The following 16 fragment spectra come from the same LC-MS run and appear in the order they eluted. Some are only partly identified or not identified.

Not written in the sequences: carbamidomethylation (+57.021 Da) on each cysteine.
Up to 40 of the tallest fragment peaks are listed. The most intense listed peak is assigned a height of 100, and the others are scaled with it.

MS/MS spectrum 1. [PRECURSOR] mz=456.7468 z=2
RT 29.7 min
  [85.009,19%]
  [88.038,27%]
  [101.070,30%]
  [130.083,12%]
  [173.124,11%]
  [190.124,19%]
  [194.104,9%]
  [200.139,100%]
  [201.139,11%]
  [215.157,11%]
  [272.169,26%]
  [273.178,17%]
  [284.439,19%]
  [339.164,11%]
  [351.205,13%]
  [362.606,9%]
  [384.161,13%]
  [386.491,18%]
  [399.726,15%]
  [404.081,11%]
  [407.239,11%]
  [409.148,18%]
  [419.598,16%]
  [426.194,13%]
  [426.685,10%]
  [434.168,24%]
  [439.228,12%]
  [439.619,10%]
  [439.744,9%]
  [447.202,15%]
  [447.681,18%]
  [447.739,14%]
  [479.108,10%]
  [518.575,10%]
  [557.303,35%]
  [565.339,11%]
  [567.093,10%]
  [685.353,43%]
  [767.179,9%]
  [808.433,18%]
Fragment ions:
y2+ +PR 272.169
y5+ +AN[+0.9840]V 557.303
y6+ +Q 685.353
y7++ +I 399.726
b3-NH3+ 339.164
a2+ 200.139
p-H2O++ 447.739
Imm-Q 101.070
First choice: NIQAN[+0.9840]VPR
Conf.: probable
Modified residues: deamidation on N5
Calculated monoisotopic mass: 911.4825 Da
Share of listed intensity explained: 38%
From protein: NADH dehydrogenase, subunit CD (Ubiquinone) (nuoCD, I3R386)
Residues: 473-480

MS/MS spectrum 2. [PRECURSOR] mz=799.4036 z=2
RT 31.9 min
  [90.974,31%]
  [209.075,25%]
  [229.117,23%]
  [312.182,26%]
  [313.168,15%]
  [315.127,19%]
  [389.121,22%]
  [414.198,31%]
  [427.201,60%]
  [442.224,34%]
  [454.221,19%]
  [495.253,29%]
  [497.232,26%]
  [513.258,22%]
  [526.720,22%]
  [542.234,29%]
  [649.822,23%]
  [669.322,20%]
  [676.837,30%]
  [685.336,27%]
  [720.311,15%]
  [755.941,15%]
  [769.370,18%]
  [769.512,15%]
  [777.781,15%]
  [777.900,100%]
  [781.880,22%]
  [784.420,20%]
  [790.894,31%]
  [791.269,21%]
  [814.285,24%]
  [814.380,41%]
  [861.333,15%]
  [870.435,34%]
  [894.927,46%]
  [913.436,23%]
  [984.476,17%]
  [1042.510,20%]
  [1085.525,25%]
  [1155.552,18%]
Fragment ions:
y2+ +HR 312.182
y3+ +D 427.201
y4+ +D 542.234
y6+ +TK[+43.0058] 814.380
y7+ +V 913.436
y8+ +A 984.476
y9+ +T 1085.525
y11++ +NV 649.822
y12++ +A 685.336
b2+ +VE 229.117
b4+ +AN 414.198
b5+ +V 513.258
b8+ +TAV 784.420
y12-NH3++ 676.837
b5-H2O+ 495.253
p-NH3++ 790.894
int EAN 315.127
First choice: VEANVTAVTK[+43.0058]DDHR
Conf.: probable
Modified residues: carbamylation on K10
Calculated monoisotopic mass: 1596.7856 Da
Share of listed intensity explained: 45%
From protein: Small ribosomal subunit protein eS1 (rps3AR, I3R3R3)
Residues: 100-113

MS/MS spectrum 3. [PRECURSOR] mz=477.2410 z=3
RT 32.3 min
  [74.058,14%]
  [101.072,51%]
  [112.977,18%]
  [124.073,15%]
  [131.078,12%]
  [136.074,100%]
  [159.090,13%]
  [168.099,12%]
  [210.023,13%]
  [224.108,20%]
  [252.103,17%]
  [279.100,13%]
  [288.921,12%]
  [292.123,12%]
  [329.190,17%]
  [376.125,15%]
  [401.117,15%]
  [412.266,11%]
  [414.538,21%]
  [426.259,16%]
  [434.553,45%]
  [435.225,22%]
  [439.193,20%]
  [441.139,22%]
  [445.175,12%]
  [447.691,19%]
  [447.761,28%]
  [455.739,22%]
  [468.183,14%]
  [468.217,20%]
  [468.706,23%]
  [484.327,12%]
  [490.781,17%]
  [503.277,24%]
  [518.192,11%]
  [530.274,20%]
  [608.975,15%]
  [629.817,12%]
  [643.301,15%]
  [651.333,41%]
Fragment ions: none made
First choice: no peptide assigned

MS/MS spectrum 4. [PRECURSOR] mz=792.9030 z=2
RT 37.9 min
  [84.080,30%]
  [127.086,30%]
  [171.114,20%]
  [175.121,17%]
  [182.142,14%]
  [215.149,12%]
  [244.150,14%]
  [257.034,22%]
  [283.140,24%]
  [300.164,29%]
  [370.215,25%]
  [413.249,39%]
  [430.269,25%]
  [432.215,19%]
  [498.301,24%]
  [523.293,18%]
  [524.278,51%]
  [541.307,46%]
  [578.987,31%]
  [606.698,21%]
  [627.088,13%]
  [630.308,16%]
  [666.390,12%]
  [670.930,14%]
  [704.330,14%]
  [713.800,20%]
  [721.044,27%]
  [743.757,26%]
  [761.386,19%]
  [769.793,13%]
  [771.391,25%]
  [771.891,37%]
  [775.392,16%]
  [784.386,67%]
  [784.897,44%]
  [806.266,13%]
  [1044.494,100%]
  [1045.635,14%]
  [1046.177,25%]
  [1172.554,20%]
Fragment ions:
y1+ +R 175.121
y3+ +QE 432.215
y6+ +VTE 761.386
y9+ +PAD 1044.494
y10+ +Q 1172.554
b3+ +K[+43.0058]AG 300.164
b4+ +L 413.249
b5+ +Q 541.307
b3-NH3+ 283.140
b5-H2O+ 523.293
b5-NH3+ 524.278
a2+ 215.149
p-NH3++ 784.386
int GL 171.114
First choice: K[+43.0058]AGLQPADVTEQER
Conf.: unlikely

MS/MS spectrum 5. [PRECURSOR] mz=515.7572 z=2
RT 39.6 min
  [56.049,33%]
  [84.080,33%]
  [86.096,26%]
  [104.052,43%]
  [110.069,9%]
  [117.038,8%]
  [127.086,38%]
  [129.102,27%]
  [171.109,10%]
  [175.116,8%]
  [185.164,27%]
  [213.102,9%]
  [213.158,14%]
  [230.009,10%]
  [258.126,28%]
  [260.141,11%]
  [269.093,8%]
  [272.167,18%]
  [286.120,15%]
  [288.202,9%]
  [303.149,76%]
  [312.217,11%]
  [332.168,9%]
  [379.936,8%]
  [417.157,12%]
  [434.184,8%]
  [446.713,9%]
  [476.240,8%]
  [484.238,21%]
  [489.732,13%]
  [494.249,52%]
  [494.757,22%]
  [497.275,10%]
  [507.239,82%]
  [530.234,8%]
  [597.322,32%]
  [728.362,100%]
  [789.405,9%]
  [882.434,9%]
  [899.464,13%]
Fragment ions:
y4+ 484.238
y5+ +I 597.322
y6+ +M 728.362
y7+ +K[+43.0058] 899.464
b2+ +MK[+43.0058] 303.149
b3+ +M 434.184
y1-H2O+ 129.102
y7-NH3+ 882.434
b2-NH3+ 286.120
b3-NH3+ 417.157
p-NH3++ 507.239
Imm-K-NH3 84.080
Imm-L/I 86.096
Imm-M 104.052
First choice: MK[+43.0058]MISSYK
Conf.: unlikely

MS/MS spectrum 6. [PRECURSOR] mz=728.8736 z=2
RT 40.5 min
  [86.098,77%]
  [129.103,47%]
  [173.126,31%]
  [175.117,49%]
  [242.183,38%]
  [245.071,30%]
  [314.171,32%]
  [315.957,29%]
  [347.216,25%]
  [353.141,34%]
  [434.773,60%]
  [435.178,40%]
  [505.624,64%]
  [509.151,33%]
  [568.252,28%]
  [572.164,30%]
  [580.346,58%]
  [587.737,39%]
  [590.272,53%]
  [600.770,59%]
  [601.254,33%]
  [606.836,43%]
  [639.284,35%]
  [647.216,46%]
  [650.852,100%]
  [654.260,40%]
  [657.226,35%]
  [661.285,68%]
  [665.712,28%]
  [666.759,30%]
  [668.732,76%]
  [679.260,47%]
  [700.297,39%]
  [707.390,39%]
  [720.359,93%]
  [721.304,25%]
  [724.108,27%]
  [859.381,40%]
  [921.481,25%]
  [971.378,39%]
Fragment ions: none made
First choice: unknown

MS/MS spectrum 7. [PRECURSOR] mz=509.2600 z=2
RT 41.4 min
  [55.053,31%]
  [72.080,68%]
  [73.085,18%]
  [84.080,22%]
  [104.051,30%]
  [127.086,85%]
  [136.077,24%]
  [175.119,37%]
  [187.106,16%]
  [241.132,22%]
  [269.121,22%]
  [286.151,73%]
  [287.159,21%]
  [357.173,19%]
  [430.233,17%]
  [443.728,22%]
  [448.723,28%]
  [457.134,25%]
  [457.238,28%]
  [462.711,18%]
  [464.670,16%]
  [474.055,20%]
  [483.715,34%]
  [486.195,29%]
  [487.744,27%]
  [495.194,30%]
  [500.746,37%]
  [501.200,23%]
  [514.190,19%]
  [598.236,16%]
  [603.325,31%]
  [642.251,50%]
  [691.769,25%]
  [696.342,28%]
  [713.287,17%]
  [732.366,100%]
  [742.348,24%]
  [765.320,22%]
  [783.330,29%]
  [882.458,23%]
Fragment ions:
y1+ +R 175.119
y4+ +ELW 603.325
y5+ +E 732.366
b2+ +NK[+43.0058] 286.151
y6-NH3++ 443.728
b2-NH3+ 269.121
p-NH3++ 500.746
First choice: NK[+43.0058]EELWR
Conf.: probable
Modified residues: carbamylation on K2
Calculated monoisotopic mass: 1016.5039 Da
Share of listed intensity explained: 26%
From protein: Small ribosomal subunit protein uS4 (rpsD, I3R8A8)
Residues: 36-42

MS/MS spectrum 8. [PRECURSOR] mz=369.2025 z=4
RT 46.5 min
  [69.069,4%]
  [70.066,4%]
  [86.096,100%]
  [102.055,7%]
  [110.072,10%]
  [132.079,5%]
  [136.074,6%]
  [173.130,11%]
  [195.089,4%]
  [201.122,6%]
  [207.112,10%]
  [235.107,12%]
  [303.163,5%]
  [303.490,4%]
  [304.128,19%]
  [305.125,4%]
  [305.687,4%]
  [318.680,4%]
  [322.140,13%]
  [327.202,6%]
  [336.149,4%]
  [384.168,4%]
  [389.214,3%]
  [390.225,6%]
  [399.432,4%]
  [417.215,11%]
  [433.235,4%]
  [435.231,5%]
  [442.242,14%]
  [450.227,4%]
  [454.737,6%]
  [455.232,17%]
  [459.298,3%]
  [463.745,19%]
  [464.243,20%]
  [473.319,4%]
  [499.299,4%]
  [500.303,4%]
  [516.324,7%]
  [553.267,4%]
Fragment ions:
y3+ +IK[+43.0058]R 459.298
y4+ +G 516.324
y5++ +H 327.202
y8++ +GSE 463.745
b2+ +AY 235.107
b3+ +S 322.140
b4+ +L 435.231
y4-NH3+ 499.299
y5-NH3++ 318.680
y8-H2O++ 454.737
y8-NH3++ 455.232
b3-H2O+ 304.128
b4-H2O+ 417.215
a2+ 207.112
int SL-CO 173.130
int HG 195.089
int SL 201.122
Imm-L/I 86.096
Imm-E 102.055
Imm-H 110.072
Imm-Y 136.074
y8++ isotope 464.243
First choice: AYSLIGSEHGIK[+43.0058]R
Conf.: probable
Modified residues: carbamylation on K12
Calculated monoisotopic mass: 1472.7736 Da
Share of listed intensity explained: 78%
From protein: Large ribosomal subunit protein eL20 (rplX, I3R0W1)
Residues: 35-47

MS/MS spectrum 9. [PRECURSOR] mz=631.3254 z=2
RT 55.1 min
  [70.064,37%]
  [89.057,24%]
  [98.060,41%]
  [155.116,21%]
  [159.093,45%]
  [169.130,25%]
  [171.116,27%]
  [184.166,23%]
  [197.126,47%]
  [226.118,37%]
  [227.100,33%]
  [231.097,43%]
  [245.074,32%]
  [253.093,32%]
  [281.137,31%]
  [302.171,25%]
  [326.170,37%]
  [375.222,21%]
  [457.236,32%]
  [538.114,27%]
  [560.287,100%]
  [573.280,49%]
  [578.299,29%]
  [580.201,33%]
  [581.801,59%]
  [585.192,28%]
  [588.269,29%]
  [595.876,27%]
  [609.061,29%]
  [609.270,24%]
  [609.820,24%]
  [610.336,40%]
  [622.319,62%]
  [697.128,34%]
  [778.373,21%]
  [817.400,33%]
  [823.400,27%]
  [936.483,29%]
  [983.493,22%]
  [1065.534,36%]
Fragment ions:
y7+ 823.400
y8+ +L 936.483
y9+ +E 1065.534
y10++ +P 581.801
b2+ +VP 197.126
b3+ +E 326.170
y10-NH3++ 573.280
b9-NH3+ 983.493
a2+ 169.130
p-H2O++ 622.319
int LGDK[+43.0058] 457.236
Imm-P 70.064
First choice: VPELGDK[+43.0058]FASR
Conf.: unlikely

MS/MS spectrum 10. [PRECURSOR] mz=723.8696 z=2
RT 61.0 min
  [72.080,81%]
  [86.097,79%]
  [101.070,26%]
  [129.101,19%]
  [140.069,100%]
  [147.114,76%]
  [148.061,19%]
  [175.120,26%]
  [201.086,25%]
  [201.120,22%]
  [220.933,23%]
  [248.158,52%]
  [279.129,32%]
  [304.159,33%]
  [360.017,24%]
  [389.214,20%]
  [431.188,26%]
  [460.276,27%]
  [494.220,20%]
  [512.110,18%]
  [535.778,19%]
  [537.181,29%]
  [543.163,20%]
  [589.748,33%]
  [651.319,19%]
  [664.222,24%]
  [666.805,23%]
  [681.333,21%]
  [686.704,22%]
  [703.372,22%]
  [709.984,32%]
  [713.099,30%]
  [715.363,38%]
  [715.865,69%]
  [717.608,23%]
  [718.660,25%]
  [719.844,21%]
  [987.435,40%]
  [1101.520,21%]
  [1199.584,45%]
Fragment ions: none made
First choice: no peptide assigned

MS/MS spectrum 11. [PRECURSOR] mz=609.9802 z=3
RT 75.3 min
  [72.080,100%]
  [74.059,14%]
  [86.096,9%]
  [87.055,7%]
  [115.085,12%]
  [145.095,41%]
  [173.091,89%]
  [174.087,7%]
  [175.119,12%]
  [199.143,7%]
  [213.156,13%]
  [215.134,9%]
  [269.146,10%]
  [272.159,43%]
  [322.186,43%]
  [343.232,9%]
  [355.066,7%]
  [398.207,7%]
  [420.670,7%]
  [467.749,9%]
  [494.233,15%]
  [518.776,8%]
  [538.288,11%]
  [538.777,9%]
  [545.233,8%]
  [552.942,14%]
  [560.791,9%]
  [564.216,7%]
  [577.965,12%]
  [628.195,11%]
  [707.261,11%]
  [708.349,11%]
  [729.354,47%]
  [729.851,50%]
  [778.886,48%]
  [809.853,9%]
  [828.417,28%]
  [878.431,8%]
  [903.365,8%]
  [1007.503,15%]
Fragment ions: none made
First choice: no reliable match

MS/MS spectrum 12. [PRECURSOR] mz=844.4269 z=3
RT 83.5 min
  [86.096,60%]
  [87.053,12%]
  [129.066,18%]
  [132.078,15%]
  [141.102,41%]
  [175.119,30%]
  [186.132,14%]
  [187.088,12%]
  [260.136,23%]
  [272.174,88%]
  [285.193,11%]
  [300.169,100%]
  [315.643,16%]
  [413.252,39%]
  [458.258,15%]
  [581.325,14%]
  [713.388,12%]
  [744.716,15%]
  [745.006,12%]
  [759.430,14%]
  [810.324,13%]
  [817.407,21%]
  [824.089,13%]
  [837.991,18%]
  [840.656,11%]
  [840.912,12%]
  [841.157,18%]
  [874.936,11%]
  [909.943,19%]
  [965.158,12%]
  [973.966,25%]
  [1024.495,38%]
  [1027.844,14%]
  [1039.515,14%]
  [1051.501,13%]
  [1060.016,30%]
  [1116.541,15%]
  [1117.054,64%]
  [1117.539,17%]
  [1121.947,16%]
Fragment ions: none made
First choice: not identified

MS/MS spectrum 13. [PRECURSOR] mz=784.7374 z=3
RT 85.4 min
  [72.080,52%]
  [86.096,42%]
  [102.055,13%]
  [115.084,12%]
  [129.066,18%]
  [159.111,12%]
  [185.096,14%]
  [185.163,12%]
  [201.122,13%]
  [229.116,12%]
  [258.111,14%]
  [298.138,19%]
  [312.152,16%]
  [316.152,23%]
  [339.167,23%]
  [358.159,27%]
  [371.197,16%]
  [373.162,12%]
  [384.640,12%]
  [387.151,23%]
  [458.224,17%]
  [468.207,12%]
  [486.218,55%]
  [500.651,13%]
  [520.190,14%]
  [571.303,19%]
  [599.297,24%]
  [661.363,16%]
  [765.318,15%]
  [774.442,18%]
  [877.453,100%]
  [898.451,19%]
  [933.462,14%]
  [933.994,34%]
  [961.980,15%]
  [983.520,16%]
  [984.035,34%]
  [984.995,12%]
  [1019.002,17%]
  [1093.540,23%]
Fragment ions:
y10+ 1093.540
y16++ 877.453
y17++ +I 933.994
y18++ +V 983.520
b2+ +GA 129.066
b3+ +E 258.111
b4+ +E 387.151
b5+ +V 486.218
b6+ +I 599.297
b5-H2O+ 468.207
a5+ 458.224
a6+ 571.303
int EV-CO 201.122
int EV 229.116
int PEA 298.138
int PVD 312.152
int EEV 358.159
int PVDIHV 661.363
Imm-V 72.080
Imm-L/I 86.096
Imm-E 102.055
First choice: GAEEVIPVDIHVPGCPPRPEAL
Conf.: probable
Modified residues: only the fixed ones
Calculated monoisotopic mass: 2351.1944 Da
Share of listed intensity explained: 65%
From protein: NADH dehydrogenase (nuoB, I3R385)
Residues: 152-173

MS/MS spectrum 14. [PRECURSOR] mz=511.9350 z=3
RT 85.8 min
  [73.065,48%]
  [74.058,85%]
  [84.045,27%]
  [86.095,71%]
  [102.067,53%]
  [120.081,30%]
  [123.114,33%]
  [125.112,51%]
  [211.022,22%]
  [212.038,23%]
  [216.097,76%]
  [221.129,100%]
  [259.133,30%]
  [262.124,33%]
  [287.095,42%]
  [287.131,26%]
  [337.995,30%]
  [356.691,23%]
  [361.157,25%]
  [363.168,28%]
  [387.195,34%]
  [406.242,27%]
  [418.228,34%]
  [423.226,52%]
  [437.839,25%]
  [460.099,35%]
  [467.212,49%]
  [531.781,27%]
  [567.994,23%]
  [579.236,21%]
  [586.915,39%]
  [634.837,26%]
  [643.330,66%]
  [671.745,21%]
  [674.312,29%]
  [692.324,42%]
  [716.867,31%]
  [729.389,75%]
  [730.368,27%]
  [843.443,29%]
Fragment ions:
y3+ +ET[-18.0106]R 387.195
y6+ +QTL 729.389
y11++ 643.330
y12++ +F 716.867
b3+ +TFN 363.168
b5+ +TD 579.236
b6+ +L 692.324
y6-NH3++ 356.691
y11-NH3++ 634.837
b6-H2O+ 674.312
a1+ 74.058
a2+ 221.129
Imm-L/I 86.095
Imm-F 120.081
First choice: TFNTDLLQTLET[-18.0106]R
Conf.: unlikely
Competing matches: TFNTDLLQTLE[-18.0106]TR, unlikely; TFNTDLLQT[-18.0106]LETR, unlikely
These differ only in where the modification sits.
From protein: succinate dehydrogenase (sdhA, I3R8D5)
Residues: 531-543

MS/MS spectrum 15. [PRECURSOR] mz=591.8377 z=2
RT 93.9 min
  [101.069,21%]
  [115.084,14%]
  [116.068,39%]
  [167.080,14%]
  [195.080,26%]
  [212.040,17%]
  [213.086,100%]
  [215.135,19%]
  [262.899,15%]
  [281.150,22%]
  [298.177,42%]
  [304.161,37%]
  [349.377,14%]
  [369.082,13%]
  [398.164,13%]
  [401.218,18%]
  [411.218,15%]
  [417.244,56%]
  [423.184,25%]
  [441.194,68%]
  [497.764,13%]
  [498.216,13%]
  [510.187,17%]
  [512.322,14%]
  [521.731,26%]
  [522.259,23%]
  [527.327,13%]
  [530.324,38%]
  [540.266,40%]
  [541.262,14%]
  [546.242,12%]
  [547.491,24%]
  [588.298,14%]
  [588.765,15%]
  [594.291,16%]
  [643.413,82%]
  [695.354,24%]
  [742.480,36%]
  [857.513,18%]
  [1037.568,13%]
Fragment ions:
y2+ +ER 304.161
y3+ +L 417.244
y4+ +L 530.324
y5+ +L 643.413
y6+ +V 742.480
y7+ +D 857.513
b2+ +[+26.0157]-EG 213.086
b4+ +LD 441.194
b5+ +V 540.266
y4-H2O+ 512.322
b4-H2O+ 423.184
b5-H2O+ 522.259
a3+ 298.177
First choice: [+26.0157]-EGLDVLLLER
Conf.: probable
Modified residues: an acetaldehyde adduct on the N-terminus
Calculated monoisotopic mass: 1181.6656 Da
Share of listed intensity explained: 55%
From protein: FAD-dependent oxidoreductase (fixC, I3R5W1)
Residues: 48-57

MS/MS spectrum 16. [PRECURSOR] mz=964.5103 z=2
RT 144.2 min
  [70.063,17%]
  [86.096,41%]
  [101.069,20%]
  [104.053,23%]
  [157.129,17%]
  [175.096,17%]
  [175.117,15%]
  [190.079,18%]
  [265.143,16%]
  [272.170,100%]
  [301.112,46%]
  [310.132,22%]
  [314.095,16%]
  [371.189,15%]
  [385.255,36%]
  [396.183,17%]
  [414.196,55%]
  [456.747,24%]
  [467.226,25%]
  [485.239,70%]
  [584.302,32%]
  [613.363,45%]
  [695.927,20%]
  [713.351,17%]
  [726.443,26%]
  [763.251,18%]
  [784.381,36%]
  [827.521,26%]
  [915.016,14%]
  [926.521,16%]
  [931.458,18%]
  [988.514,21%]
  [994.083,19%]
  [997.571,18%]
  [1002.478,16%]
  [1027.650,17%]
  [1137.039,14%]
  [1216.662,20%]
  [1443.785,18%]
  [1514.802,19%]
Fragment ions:
y1+ +R 175.117
y2+ +P 272.170
y3+ +I 385.255
y5+ +DI 613.363
y6+ +L 726.443
y8+ +EA 926.521
y9+ +A 997.571
y13+ 1443.785
y14+ +A 1514.802
b2+ +[+43.0058]-EQ 301.112
b3+ +L 414.196
b4+ +A 485.239
b5+ +V 584.302
b6+ +E 713.351
b7+ +A 784.381
b8+ +F 931.458
b9+ +A 1002.478
b3-H2O+ 396.183
b4-H2O+ 467.226
int AVEA 371.189
Imm-P 70.063
Imm-L/I 86.096
First choice: [+43.0058]-EQLAVEAFAEALDIIPR
Conf.: probable
Modified residues: carbamylation on the N-terminus
Calculated monoisotopic mass: 1927.0051 Da
Share of listed intensity explained: 67%

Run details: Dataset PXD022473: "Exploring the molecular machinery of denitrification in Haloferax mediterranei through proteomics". The sample was prepared from Haloferax mediterranei ATCC 33500. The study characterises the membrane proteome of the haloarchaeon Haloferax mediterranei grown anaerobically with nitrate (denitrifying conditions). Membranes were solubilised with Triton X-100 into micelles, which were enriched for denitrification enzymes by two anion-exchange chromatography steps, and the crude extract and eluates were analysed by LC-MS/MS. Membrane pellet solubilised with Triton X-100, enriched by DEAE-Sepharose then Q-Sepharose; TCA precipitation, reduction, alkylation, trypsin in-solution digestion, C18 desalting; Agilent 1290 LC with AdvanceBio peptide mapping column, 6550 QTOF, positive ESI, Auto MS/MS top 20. Conditions of this sample: strain: R-4 (ATCC 33500); material: membrane fraction (detergent micelles); genotype: wild type; treatment: anaerobic with 50 mM nitrate (denitrifying); time: 6 days anaerobic incubation; medium: 20% salt water with 0.5% yeast extract; extract: Triton X-100 solubilised membrane proteins; method: reversed-phase peptide LC, positive ESI QTOF, Auto MS/MS. Digestion of the proteins employed trypsin. The experiment used CID for fragmentation.